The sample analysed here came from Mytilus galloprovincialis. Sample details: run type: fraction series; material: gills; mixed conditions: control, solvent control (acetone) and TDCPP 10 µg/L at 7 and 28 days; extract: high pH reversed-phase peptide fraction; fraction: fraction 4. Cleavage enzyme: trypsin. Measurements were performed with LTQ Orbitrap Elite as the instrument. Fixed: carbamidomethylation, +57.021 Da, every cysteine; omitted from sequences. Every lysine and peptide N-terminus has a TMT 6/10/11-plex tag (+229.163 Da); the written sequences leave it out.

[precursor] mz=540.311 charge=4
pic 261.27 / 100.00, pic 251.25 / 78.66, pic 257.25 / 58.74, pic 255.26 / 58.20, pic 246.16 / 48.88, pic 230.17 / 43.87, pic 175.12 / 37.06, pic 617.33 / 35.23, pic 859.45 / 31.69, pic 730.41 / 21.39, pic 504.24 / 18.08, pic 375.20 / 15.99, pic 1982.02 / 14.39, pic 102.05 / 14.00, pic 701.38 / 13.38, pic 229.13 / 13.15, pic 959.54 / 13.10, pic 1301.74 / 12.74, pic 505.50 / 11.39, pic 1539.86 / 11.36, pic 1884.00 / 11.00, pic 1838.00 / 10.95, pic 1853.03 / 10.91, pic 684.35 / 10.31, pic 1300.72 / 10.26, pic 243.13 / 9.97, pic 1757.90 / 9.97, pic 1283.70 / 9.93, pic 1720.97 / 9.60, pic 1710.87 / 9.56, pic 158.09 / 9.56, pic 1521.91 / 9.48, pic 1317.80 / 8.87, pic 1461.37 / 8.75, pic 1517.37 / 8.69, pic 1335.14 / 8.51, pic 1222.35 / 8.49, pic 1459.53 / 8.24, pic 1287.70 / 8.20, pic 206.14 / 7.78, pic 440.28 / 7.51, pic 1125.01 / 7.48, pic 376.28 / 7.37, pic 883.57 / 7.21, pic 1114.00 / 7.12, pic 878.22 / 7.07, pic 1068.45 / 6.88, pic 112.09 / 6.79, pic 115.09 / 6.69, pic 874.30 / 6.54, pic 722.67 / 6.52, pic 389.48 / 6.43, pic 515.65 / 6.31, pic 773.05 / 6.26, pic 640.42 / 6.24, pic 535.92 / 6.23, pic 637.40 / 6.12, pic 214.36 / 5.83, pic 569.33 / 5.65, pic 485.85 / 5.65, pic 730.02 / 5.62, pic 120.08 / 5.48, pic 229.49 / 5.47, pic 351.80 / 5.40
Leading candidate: AREDQLKELLEEAR
Probability: 99%
Modified residues: only the fixed ones
Chemical formula: C87[13C]8H162N24[15N]2O30
Explained intensity: 33%
Bond coverage: 8 of 13
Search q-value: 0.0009
Precursor neutral mass: 2157.215 Da
What each peak is: Imm-E (102.05), Imm-R-NH3 (112.09), y1-NH3 (158.09), y1 (175.12), y2-NH3 (229.13), intact tag (230.17), y2 (246.16), y3 (375.20), b2-NH3 (440.28), y4 (504.24), b3-NH3 (569.33), y5 (617.33), b4-NH3 (684.35), b4 (701.38), y6 (730.41), y7 (859.45)